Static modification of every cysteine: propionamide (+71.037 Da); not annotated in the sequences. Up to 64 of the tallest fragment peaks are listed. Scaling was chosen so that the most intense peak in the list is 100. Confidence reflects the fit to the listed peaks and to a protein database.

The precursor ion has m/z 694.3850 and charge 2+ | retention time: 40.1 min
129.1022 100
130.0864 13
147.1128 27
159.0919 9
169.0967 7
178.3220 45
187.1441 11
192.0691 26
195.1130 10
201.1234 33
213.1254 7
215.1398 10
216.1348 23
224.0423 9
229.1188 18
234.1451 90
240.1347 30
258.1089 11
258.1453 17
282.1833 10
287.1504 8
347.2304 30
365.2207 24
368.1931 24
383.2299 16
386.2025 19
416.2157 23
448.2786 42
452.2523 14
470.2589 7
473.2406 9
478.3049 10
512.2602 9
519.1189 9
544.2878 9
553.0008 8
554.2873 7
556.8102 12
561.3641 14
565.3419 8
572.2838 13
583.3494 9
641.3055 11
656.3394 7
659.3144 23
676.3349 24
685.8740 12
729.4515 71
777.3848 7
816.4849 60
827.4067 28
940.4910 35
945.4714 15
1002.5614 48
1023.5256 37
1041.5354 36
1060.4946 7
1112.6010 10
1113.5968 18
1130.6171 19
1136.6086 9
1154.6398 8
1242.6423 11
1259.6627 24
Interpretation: KEQWSPALTISK 0.99
Modifications: none
Monoisotopic mass: 1386.7507 Da
Precursor mass error: +3.4 ppm
Explained intensity: 77%
Backbone bonds with an ion: 10 of 11
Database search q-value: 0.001
Order taken from the database: P6-A7
Peak identities:
129.1022 100 y1-H2O
130.0864 13 y1-NH3
147.1128 27 y1
159.0919 9 immonium W
169.0967 7 internal-PA
178.3220 45 ?
187.1441 11 internal-LT-CO
192.0691 26 ?
195.1130 10 ?
201.1234 33 internal-IS
213.1254 7 ?
215.1398 10 internal-LT
216.1348 23 y2-H2O
224.0423 9 ?
229.1188 18 ?
234.1451 90 y2
240.1347 30 b2-H2O
258.1089 11 internal-EQ
258.1453 17 b2
282.1833 10 internal-PAL
287.1504 8 ?
347.2304 30 y3
365.2207 24 ?
368.1931 24 b3-H2O
383.2299 16 internal-PALT
386.2025 19 b3
416.2157 23 ?
448.2786 42 y4
452.2523 14 ?
470.2589 7 ?
473.2406 9 ?
478.3049 10 ?
512.2602 9 b9-H2O^2
519.1189 9 ?
544.2878 9 a4
553.0008 8 ?
554.2873 7 ?
556.8102 12 y10-H2O^2
561.3641 14 y5
565.3419 8 ?
572.2838 13 b4
583.3494 9 internal-PALTIS
641.3055 11 b5-H2O
656.3394 7 ?
659.3144 23 b5
676.3349 24 ?
685.8740 12 precursor-NH3^2
729.4515 71 y7
777.3848 7 ?
816.4849 60 y8
827.4067 28 b7
940.4910 35 b8
945.4714 15 ?
1002.5614 48 y9
1023.5256 37 b9-H2O
1041.5354 36 b9
1060.4946 7 ?
1112.6010 10 y10-H2O
1113.5968 18 y10-NH3
1130.6171 19 y10
1136.6086 9 b10-H2O
1154.6398 8 ?
1242.6423 11 y11-NH3
1259.6627 24 y11

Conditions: Conditions of this sample: organism: Arabidopsis thaliana; material: recombinant DMC1 protein purified from Escherichia coli; treatment: in vitro ubiquitination assay. Protein cleavage by trypsin. Recorded on Orbitrap Fusion Lumos.